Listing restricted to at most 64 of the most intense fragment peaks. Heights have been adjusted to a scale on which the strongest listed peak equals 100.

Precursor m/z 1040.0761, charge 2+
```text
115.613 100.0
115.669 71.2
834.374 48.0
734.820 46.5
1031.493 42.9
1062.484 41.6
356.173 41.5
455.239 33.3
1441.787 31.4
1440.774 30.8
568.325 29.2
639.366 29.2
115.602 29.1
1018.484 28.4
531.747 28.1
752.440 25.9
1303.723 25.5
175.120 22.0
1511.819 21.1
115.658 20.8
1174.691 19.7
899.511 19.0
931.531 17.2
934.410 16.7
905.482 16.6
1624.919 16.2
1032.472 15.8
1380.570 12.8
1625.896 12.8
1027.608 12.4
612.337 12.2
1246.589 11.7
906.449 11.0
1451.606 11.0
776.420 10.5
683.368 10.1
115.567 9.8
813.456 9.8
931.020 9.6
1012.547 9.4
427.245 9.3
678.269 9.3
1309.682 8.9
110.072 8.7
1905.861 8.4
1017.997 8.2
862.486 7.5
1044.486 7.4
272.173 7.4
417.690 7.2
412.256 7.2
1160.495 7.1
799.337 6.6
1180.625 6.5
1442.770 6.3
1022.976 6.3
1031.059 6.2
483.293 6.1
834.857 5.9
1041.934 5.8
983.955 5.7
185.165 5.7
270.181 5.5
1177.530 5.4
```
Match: AFHVLAHEFKFPIAAQPR - high, 99%
Chemical formula: C100H147N27O22
Calculated mass: 2078.1214 Da
Precursor error: +7.8 ppm
Bonds covered: 12 of 17
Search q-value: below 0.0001
Precursor neutral mass: 2078.138 Da
Residues the ladder does not order: A1-F2, P12-Q16
Labelled peaks: b3 356.173, b4 455.239, y12 iso1 1441.787, y12 1440.774, b5 568.325, b6 639.366, y7 752.440, y11 1303.723, y1 175.120, y13 1511.819, y10 1174.691, y8 899.511, y14 1624.919, y9 1027.608, b7 776.420, y16^2 931.020, a4 427.245, b11-18 1309.682, H immonium 110.072, y15^2 862.486, y2 272.173, b10 1180.625, parent-18^2 1031.059

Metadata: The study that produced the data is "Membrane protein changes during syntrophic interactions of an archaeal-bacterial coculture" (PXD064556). Species listed for the study: Nitratidesulfovibrio vulgaris str. Hildenborough and Methanococcus maripaludis S2. Experimental condition: material: whole cells; medium: CCMA medium, anaerobic, 37 °C; time: stationary phase. The proteins underwent trypsin digestion. Fragmentation was carried out by HCD, with Orbitrap Exploris 480 as the instrument.